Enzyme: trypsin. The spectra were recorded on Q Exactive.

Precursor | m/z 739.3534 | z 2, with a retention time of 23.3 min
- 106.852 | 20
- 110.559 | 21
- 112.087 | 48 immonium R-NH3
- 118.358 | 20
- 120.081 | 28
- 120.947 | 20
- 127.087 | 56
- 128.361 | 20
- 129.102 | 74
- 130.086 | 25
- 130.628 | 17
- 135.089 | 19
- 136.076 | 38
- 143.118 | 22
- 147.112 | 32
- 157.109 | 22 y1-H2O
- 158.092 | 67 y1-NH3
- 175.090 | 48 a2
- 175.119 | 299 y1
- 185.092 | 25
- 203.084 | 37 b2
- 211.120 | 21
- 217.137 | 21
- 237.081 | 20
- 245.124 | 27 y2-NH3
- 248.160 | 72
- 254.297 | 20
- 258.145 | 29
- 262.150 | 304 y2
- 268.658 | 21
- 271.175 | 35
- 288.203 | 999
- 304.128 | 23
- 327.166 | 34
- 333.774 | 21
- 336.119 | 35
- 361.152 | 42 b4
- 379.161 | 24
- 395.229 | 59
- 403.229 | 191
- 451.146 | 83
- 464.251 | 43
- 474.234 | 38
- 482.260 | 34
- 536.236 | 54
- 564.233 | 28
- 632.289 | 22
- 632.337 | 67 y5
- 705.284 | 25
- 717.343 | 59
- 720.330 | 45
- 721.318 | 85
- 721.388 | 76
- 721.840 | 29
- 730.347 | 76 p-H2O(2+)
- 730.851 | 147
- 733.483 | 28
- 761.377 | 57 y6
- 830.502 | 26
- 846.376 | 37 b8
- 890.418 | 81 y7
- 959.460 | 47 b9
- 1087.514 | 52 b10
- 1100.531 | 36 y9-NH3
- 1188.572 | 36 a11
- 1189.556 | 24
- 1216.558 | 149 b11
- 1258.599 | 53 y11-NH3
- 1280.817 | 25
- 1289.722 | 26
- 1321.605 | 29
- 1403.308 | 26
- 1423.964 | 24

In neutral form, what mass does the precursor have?
Result 1476.692 Da; calc: (m/z − 1.00728) × 2.

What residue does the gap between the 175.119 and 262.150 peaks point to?
The residue mass of serine (S) is 87.032, which matches the gap of 87.031.

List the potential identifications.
{"AMGTAREELQESR": "high"}

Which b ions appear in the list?
b2, b4, b8, b9, b10 and b11.

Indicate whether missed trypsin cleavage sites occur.
1, located after R6.

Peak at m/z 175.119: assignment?
The peak at m/z 175.119 is assigned to y1, which represents the last residue (R), charge 1+.

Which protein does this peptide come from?
Lamin B2 (LMNB2, A0A671Y1Y3), residues 310 to 322.